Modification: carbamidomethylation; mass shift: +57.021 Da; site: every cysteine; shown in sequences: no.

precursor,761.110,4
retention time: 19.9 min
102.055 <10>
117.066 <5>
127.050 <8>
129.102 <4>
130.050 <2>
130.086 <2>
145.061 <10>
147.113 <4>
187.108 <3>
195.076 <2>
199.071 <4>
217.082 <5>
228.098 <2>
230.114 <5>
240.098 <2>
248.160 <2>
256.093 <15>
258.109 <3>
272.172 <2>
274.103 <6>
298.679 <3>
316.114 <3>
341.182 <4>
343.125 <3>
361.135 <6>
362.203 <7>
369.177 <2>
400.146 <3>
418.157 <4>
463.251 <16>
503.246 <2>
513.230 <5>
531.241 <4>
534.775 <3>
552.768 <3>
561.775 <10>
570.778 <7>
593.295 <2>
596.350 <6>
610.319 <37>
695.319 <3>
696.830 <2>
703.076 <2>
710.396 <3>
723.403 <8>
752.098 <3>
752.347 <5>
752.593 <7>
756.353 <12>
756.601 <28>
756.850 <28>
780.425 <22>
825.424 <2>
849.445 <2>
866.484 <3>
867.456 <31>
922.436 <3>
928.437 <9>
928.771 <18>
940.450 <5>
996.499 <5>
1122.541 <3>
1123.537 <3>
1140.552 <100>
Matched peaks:
102.055 → immonium E
117.066 → int. GS-CO
127.050 → int. GS-H2O
129.102 → y1-H2O
130.086 → y1-NH3
145.061 → int. GS
147.113 → y1
187.108 → int. VS
199.071 → int. SE-H2O
217.082 → int. SE
248.160 → y2
256.093 → int. GSE-H2O
274.103 → int. GSE
361.135 → int. GSES
362.203 → y3
463.251 → y4
561.775 → y11-H2O²⁺
570.778 → y11²⁺
593.295 → y5-NH3
610.319 → y5
723.403 → y6
756.601 → precursor-H2O⁴⁺
756.850 → precursor-NH3⁴⁺
780.425 → y7
849.445 → y8-H2O
867.456 → y8
996.499 → y9
1122.541 → y11-H2O
1123.537 → y11-H2O 13C
1140.552 → y11
Proposed sequence: GFFSPMLGEFVSETESRGSESGIFTNTK [90%]
PTMs: none | Molecular formula: C134H201N33O46S | Explained intensity: 73% | Bonds covered: 10 of 27 | Source protein: Fibrinogen alpha chain (FGA, P02671) | Protein positions: 531-558 | Residues whose order the peaks leave open: G1-R17, G18-S19

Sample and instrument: Sample origin: Homo sapiens. The technique used to fragment the peptides was HCD.